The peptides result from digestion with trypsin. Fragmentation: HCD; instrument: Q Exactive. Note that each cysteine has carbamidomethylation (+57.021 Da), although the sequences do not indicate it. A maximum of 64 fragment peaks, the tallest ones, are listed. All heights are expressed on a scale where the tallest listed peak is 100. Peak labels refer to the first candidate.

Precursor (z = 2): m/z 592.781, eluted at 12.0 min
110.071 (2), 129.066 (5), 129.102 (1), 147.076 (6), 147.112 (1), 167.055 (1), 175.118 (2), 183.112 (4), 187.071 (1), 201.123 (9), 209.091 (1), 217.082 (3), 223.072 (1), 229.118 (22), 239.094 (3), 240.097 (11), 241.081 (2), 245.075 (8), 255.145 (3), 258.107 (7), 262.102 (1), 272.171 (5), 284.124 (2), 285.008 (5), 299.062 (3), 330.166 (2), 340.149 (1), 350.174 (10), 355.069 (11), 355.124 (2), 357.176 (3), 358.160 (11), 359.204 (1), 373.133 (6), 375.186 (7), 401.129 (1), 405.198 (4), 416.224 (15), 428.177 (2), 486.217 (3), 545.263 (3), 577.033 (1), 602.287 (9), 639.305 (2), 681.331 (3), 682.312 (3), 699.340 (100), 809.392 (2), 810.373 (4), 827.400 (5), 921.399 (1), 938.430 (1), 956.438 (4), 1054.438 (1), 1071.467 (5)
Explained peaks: 175.12 = y1, 272.17 = y2, 359.20 = y3, 416.22 = y4, 545.26 = y5, 602.29 = y6, 699.34 = y7, 350.17 = y7++, 827.40 = y8, 956.44 = y9, 1071.47 = y10, 229.12 = b2, 358.16 = b3, 486.22 = b4, 255.15 = y2-NH3, 681.33 = y7-H2O, 682.31 = y7-NH3, 809.39 = y8-H2O, 810.37 = y8-NH3, 405.20 = y8-H2O++, 938.43 = y9-H2O, 1054.44 = y10-NH3, 340.15 = b3-H2O, 201.12 = a2, 330.17 = a3, 187.07 = internal GE, 217.08 = internal DE-CO, 240.10 = internal EQ-H2O, 245.08 = internal DE, 258.11 = internal EQ, 284.12 = internal PGE, 355.12 = internal DEQ-H2O, 373.13 = internal DEQ, 428.18 = internal PGEGS
Likeliest peptide: LDEQPGEGSPR
Certainty: 0.99
Also possible: none close
Matched intensity: 81% | Bond coverage: 10 of 10 | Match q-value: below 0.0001 | Measured neutral mass: 1183.547 Da